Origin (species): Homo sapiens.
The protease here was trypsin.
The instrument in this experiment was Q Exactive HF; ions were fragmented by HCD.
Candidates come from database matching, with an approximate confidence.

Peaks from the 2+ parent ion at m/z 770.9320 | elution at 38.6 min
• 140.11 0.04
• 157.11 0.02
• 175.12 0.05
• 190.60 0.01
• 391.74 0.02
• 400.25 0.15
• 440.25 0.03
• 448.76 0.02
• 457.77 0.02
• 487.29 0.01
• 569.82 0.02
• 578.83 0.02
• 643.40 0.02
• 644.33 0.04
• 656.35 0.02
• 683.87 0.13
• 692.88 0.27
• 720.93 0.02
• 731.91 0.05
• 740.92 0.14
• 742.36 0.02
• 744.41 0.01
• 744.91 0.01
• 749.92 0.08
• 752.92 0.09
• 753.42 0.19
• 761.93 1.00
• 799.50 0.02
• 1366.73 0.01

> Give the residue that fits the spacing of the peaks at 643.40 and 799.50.
The residue mass of arginine (R) is 156.10, which matches the gap of 156.10.

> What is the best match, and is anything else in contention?
LAAELEDRRQLAR
Confidence: secure

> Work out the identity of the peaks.
* 157.11 = y1-H2O
* 175.12 = y1
* 391.74 = y6-NH3++
* 400.25 = y6++
* 448.76 = y7-H2O++
* 457.77 = y7++
* 487.29 = y4
* 569.82 = y9-H2O++
* 578.83 = y9++
* 643.40 = y5
* 683.87 = b12++
* 742.36 = b7
* 761.93 = precursor-H2O++
* 799.50 = y6

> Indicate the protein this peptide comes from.
Regulation of nuclear pre-mRNA domain-containing protein 1B (RPRD1B, Q9NQG5), residues 244 to 256.

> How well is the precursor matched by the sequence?
Calculated m/z: 770.9313; error: +0.8 ppm.